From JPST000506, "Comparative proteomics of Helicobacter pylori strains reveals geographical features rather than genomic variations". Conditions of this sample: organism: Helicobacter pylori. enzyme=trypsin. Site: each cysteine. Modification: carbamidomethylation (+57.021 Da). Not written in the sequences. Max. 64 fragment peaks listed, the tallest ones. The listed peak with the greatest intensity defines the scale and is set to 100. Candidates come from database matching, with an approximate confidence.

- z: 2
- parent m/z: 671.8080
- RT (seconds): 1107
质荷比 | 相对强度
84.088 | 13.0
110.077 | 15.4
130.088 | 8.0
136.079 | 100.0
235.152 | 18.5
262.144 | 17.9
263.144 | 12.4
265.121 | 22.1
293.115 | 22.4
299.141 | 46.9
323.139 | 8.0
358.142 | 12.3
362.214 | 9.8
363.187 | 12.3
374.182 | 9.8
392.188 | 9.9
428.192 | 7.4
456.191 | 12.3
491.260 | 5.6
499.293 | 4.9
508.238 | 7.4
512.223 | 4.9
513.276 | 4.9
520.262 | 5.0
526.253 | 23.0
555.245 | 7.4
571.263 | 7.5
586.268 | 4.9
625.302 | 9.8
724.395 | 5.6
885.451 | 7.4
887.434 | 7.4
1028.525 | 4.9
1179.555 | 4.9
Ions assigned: 262.14 y2 +DK, 363.19 y3 +T, 526.25 y4 +Y, 625.30 y5 +V, 724.40 y6 +V, 887.43 y7 +Y, 1179.56 y9 +YE, 456.19 b3 +YYE, 130.09 y1-NH3, 508.24 y4-H2O, 136.08 a1, 299.14 a2, 428.19 a3, 263.14 int. YV, 265.12 int. YT, 293.12 int. YE, 362.21 int. YVV, 392.19 int. EYV, 555.25 int. YEYV
Suggested sequence: YYEYVVYTDK (prob. 0.98)
Molecular formula: C65H87N11O20
Calculated monoisotopic mass: 1341.6129 Da
Bonds covered: 7 of 9